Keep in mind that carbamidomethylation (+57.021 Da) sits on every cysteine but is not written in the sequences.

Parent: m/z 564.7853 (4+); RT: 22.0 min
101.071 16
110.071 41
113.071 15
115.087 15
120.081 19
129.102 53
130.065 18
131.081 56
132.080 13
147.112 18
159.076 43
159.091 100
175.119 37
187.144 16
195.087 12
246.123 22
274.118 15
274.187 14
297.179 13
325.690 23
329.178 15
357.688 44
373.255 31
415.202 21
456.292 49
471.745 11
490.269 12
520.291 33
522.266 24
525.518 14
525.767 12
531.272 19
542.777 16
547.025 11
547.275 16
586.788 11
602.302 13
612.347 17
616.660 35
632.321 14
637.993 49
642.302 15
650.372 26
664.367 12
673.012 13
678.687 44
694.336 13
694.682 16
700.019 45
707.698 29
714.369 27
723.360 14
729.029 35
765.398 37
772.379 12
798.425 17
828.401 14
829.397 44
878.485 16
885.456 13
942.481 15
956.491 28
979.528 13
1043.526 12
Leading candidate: ASWTRPEKQETLDGHM[Oxidation]VVR
Est. probability: 99%
Elemental formula: C96H154N30O31S
Monoisotopic mass: 2255.1117 Da
Intensity explained: 70%
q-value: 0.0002
Protein match: Neural cell adhesion molecule 1 (NCAM1, P13591)
Measured neutral mass: 2255.112 Da
Order not fixed by the main ion series: T4-R5, P6-E7
What each peak is:
- 101.071: Q immonium
- 110.071: H immonium
- 131.081: a2+
- 159.076: b2+
- 159.091: W immonium
- 175.119: y1+
- 195.087: int GH
- 246.123: int SW-CO
- 274.118: int SW
- 274.187: y2+
- 297.179: y5-CH4SO++
- 325.690: y6-CH4SO++
- 329.178: y5++
- 357.688: y6++
- 373.255: y3+
- 415.202: y7++
- 456.292: y4-CH4SO+
- 471.745: y8++
- 490.269: y9-CH4SO++
- 520.291: y4+
- 522.266: y9++
- 542.777: b9++
- 547.025: y18++++
- 547.275: y18++++ isotope
- 586.788: y10++
- 602.302: b5+
- 637.993: y16+++
- 642.302: y11-NH3++
- 650.372: y6-CH4SO+
- 700.019: y17+++
- 714.369: y6+
- 729.029: y18+++
- 765.398: y7-CH4SO+
- 828.401: b7+
- 829.397: y7+
- 878.485: y8-CH4SO+
- 942.481: y8+
- 956.491: b8+
- 979.528: y9-CH4SO+
- 1043.526: y9+

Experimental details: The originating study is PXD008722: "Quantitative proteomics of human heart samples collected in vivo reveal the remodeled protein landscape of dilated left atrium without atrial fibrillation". This one is from Homo sapiens. Conditions of this sample: material: right atrium biopsy; clinical group: mitral valve regurgitation; fraction: 11. The digest was prepared with trypsin. MS/MS on Q Exactive, fragmentation by HCD.